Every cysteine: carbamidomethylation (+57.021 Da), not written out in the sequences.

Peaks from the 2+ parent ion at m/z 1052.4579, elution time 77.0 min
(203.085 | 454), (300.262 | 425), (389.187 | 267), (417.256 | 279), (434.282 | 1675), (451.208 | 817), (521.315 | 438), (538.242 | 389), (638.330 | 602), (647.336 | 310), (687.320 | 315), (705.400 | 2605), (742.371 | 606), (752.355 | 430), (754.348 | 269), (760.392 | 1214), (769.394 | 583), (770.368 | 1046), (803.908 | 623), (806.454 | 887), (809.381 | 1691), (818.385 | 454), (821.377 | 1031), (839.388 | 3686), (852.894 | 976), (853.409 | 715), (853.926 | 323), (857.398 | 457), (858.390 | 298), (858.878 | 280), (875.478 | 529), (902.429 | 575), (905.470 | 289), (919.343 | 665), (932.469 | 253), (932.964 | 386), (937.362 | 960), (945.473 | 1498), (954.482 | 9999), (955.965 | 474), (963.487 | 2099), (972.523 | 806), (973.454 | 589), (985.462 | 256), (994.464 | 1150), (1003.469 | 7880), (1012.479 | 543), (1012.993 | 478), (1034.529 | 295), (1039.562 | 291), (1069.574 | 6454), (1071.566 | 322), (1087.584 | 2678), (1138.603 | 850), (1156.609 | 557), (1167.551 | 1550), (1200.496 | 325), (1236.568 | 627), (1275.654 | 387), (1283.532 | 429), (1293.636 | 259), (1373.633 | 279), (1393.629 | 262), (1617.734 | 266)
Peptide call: AMVSPFHS[+79.9663]PPS[+79.9663]TPSSPGVR[+6.0201]
Match confidence: probable
Precursor mass error: +0.9 ppm | Explained intensity: 52% | Protein: CapZ-interacting protein (RCSD1, Q6JBY9) | Protein positions: 113-131 | Organism: Homo sapiens | Neutral mass: 2102.901 Da | Stretches of unproven order: A1-M2, V3-S4, P5-H7, P13-S14, P16-R19
Annotated peaks:
mz,ion
1003.469,precursor-H3PO4^2
1069.574,y_11-H3PO4
839.388,b_8-H3PO4
705.400,y_7
809.381,y_15-H3PO4^2
434.282,y_4
1167.551,y_11
770.368,b_7
852.894,y_16-H3PO4^2
937.362,b_8
806.454,y_8
972.523,y_10-H3PO4
1236.568,y_12-H3PO4
742.371,a_7
973.454,y_9
902.429,y_17-H3PO4^2
875.478,y_9-H3PO4
203.085,b_2
521.315,y_5
752.355,b_7-H2O
1200.496,b_11-H3PO4
687.320,y_13-H3PO4^2
417.256,y_4-NH3
1373.633,y_13-H3PO4
389.187,b_4

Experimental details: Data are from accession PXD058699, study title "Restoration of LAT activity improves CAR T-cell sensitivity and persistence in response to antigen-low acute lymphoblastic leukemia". The biological material was derived from Homo sapiens. The sample: strain: Jurkat (CD22BBz CAR clone) co-incubated with NALM6; material: cells; time: 15 min co-incubation; extract: phosphopeptides (TiO2 and Fe-NTA enrichment); fraction: high pH fraction 5. Proteins were proteolysed with trypsin. Note that the data were acquired on Q Exactive HF-X with HCD fragmentation.